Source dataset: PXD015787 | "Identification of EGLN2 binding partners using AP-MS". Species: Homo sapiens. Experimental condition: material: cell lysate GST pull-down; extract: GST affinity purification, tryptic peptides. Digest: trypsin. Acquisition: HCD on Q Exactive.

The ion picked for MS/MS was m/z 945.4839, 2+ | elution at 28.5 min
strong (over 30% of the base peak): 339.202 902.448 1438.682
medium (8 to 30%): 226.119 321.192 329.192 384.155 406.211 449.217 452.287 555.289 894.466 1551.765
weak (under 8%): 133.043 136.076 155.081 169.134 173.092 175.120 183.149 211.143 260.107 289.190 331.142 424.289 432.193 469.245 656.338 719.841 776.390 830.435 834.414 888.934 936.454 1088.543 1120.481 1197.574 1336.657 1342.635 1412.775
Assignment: LPQLPGSSSEPLEPEPGR, 99%
Mods: none
Species: Homo sapiens
Fragment annotation:
| m/z | ion |
|---|---|
| 1438.68 | y14 |
| 339.20 | b3 |
| 226.12 | int(PQ) |
| 555.29 | y5 |
| 452.29 | b4 |
| 894.47 | y8 |
| 329.19 | y3 |
| 1551.77 | y15 |
| 321.19 | b3-H2O |
| 175.12 | y1 |
| 1197.57 | y11 |
| 424.29 | a4 |
| 719.84 | y14++ |
| 776.39 | y15++ |
| 888.93 | y17++ |
| 183.15 | a2 |
| 211.14 | b2 |
| 155.08 | int(PG) |